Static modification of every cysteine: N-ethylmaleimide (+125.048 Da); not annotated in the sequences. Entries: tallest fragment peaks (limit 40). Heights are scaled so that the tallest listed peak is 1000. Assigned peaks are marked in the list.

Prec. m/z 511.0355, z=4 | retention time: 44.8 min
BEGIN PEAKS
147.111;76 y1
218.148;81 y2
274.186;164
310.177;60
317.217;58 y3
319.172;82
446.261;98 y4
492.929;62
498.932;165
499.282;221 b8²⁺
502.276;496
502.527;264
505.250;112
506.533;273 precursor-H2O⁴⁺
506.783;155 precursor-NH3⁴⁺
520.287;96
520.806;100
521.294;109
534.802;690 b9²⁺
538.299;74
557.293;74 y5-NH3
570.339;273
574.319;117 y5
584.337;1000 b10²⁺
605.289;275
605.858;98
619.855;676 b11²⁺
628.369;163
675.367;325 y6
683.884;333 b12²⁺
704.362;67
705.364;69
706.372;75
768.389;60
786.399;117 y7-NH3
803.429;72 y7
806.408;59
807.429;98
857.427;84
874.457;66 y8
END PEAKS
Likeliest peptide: ITRRPLMEAVAQTQEVAK
Estimated confidence: 99%
Modifications: none
Mass error: -1.0 ppm
Intensity explained: 59%
Bond coverage: 10 of 17
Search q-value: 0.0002
Observed mass: 2040.113 Da
Residues the ladder does not order: I1-E8

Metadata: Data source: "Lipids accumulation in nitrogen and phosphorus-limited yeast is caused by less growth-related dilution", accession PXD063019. The study's record names Yarrowia lipolytica and Rhodotorula toruloides. The sample: strain: IFO0880; material: cells; method: label-free data-dependent acquisition, Orbitrap Fusion Lumos. Enzyme: trypsin. The fragmentation method was HCD.